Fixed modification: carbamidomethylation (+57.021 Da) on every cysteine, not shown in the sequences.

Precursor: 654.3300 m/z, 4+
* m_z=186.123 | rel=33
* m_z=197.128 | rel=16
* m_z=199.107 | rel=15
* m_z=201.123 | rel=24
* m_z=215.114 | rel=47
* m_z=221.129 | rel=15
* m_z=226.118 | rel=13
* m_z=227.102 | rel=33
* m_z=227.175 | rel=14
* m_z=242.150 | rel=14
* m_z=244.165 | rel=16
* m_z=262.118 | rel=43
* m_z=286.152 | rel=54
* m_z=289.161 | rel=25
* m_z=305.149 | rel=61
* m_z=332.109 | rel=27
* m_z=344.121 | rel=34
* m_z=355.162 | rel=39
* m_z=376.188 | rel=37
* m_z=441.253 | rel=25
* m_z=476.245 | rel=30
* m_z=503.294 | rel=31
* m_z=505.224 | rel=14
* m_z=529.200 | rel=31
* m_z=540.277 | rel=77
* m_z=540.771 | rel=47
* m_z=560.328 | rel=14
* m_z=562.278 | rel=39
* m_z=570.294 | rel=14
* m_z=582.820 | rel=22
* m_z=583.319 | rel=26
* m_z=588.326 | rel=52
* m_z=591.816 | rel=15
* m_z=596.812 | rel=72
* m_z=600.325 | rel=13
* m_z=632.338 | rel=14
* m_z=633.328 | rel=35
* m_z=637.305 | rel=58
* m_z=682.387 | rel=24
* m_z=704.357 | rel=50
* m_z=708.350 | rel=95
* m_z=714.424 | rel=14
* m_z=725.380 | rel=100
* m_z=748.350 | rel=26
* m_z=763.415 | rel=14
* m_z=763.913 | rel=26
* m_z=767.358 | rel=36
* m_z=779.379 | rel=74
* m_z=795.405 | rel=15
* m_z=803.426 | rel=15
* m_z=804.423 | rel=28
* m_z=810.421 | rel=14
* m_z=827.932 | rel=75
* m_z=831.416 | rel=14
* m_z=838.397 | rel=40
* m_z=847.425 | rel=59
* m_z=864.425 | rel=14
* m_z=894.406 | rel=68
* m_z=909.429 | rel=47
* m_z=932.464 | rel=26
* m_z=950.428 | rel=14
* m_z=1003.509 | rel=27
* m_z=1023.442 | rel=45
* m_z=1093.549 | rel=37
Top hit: [+43.0058]-RQLFHPEQLITGKEDAANNYAR
Confidence: probable, 90%
Lower-ranked matches: n/a
Bonds covered: 11 of 21
Order not fixed by the main ion series: R1-L3, P6-E7, I10-K13, N18-R22
Peaks accounted for: 221.129 b3++ | 286.152 b4-NH3++ | 355.162 int(PEQ) | 441.253 b3 | 476.245 b7++ | 540.277 b8++ | 560.328 a4 | 588.326 b4 | 596.812 b9++ | 637.305 y5 | 708.350 y6 | 725.380 b5 | 779.379 y7 | 804.423 b6-H2O | 894.406 y8 | 1023.442 y9

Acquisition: The sample was taken from Homo sapiens. Experimental condition: material: lung tissue; clinical group: lung squamous cell carcinoma tumor; method: label-free LC-MS/MS, Q Exactive, basic reversed-phase fractionation; fraction: bRPLC fraction 02. The method of fragmentation was HCD.